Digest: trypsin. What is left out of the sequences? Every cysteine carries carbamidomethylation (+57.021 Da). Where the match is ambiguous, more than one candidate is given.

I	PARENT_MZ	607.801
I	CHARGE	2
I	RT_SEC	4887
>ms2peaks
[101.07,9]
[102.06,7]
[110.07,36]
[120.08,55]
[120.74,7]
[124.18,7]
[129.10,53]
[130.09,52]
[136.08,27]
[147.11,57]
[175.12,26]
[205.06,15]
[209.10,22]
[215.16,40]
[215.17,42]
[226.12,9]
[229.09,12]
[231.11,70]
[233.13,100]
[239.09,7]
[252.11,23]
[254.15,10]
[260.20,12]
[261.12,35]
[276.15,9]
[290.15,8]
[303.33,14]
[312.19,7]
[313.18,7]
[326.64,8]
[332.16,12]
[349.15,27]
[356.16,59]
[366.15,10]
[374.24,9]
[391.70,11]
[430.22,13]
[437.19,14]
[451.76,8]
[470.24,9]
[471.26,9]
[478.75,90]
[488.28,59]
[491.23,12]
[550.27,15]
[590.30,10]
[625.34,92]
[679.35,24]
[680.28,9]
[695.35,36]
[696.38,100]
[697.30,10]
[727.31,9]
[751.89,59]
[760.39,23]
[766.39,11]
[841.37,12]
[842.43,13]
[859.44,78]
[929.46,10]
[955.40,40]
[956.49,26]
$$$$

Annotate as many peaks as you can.
ion	m/z
Q immonium	101.07
H immonium	110.07
F immonium	120.08
y1-18	129.10
y1-17	130.09
Y immonium	136.08
y1	147.11
internal-AH	209.10
internal-NN	229.09
a2	231.11
internal-PY-28	233.13
internal-HN	252.11
y2	260.20
internal-PY	261.12
y5(2+)	313.18
internal-PYA	332.16
b3	356.16
internal-HNN	366.15
y3	374.24
y7(2+)	430.22
internal-AHNN	437.19
y8-17(2+)	470.24
y4-17	471.26
y8(2+)	478.75
y4	488.28
y5	625.34
y6-17	679.35
y6	696.38
internal-PYAHNN	697.30
b6	727.31
b7	841.37
y7	859.44
b8	955.40
y8	956.49

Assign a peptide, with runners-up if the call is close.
{"[-17.0265]-QFPYAHNNLK": "99%"}

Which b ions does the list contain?
b3, b6, b7 and b8.

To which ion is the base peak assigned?
m/z 696.38 corresponds to y6, i.e. the last 6 residues (AHNNLK), charge 1+.

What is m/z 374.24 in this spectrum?
For m/z 374.24, the assignment is y3: the last 3 residues (NLK), charge 1+.